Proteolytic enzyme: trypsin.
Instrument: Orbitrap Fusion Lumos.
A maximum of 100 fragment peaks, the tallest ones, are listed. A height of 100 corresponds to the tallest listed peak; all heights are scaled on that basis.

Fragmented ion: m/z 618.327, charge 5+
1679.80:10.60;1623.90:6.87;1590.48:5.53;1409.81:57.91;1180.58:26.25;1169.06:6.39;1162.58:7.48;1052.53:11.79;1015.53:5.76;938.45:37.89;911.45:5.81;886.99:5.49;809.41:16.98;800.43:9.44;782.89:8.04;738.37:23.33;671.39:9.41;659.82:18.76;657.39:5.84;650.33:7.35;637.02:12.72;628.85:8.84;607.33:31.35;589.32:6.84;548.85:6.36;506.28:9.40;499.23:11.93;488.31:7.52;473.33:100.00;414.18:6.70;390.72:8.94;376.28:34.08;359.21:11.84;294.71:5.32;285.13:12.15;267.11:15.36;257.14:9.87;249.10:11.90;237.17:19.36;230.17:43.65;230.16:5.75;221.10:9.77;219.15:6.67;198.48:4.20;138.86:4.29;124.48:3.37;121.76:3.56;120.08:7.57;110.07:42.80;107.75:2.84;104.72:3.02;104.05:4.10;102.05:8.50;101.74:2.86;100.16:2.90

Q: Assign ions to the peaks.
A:
| m/z | ion |
|---|---|
| 376.28 | y1 +K(tmt) |
| 473.33 | y2 +P |
| 237.17 | y2^2 |
| 548.85 | y5^2 +K(tmt)EH |
| 1409.81 | y8 +PSE |
| 1623.90 | y10 +VD |
| 359.21 | b1 +(tmt)-E |
| 506.28 | b2 +F |
| 607.33 | b3 +T |
| 738.37 | b4 +M |
| 809.41 | b5 +A |
| 938.45 | b6 +E |
| 1180.58 | b8 +IE |
| 589.32 | b3-H2O |
| 1162.58 | b8-H2O |
| 249.10 | int. EH-H2O |
| 257.14 | int. HF-CO |
| 267.11 | int. EH |
| 285.13 | int. HF |
| 414.18 | int. EHF |
| 499.23 | int. HFVD |
| 671.39 | int. PSEK(tmt) |
| 800.43 | int. PSEK(tmt)E |
| 102.05 | immonium E |
| 104.05 | immonium M |
| 110.07 | immonium H |
| 120.08 | immonium F |
| 230.17 | intact tag |

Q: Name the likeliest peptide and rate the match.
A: (tmt)-EFTMAEIEHFVDPSEK(tmt)EHPK(tmt) (prob. 99%)

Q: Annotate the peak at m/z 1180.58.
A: Ion: b8. m/z: 1180.58. Corresponds to the first 8 residues (EFTMAEIE), charge 1+.

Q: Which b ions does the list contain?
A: b1, b2, b3, b4, b5, b6 and b8.

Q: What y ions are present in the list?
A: y1, y2, y5, y8 and y10.

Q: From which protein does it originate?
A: Glycine--tRNA ligase (GARS1, A0A8C0MSY5), residues 395 to 414.